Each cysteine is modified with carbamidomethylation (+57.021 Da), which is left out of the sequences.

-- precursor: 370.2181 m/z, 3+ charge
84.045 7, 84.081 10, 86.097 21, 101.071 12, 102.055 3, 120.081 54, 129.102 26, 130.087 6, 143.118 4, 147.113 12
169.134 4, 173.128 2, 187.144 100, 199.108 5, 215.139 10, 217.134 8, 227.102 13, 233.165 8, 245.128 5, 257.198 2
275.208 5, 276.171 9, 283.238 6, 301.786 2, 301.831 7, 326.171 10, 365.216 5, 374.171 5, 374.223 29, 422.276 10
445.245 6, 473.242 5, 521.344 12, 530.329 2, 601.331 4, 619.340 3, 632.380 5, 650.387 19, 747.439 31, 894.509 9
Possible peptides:
1. TIFPEVFKK, very high
Modified residues: none
Calculated monoisotopic mass: 1107.6328 Da
Error: -0.3 ppm
Intensity explained: 89%
Cleavages seen: 7 of 8
Source protein: Pyrimidine 5'-nucleotidase (SMACR_01726, A0A8S9A1U0)
Position in protein: 233-241
Precursor neutral mass: 1107.632 Da
Order not shown by the fragments: T1-I2
Interpreted peaks: imm. E-H2O at 84.045 | imm. K-NH3 at 84.081 | imm. L/I at 86.097 | imm. E at 102.055 | imm. F at 120.081 | y1-H2O at 129.102 | y1-NH3 at 130.087 | y1 at 147.113 | a2 at 187.144 | PE-CO internal at 199.108 | b2 at 215.139 | FP-CO internal at 217.134 | PE internal at 227.102 | FP internal at 245.128 | y2-H2O at 257.198 | y2 at 275.208 | FK internal at 276.171 | PEV internal at 326.171 | y6-H2O(2+) at 365.216 | FPE internal at 374.171 | y6(2+) at 374.223 | y3 at 422.276 | FPEV internal at 473.242 | y4 at 521.344 | PEVFK internal at 601.331 | y5-H2O at 632.380 | y5 at 650.387 | y6 at 747.439 | y7 at 894.509

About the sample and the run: The sample was obtained from Sordaria macrospora. Sample conditions: strain: R19027 (wild type); genotype: wild type; genome: PRJNA391581; material: mycelium; time: 7 days; medium: BMM liquid medium; method: trypsin digestion, pH 8. Digestion of the proteins employed trypsin.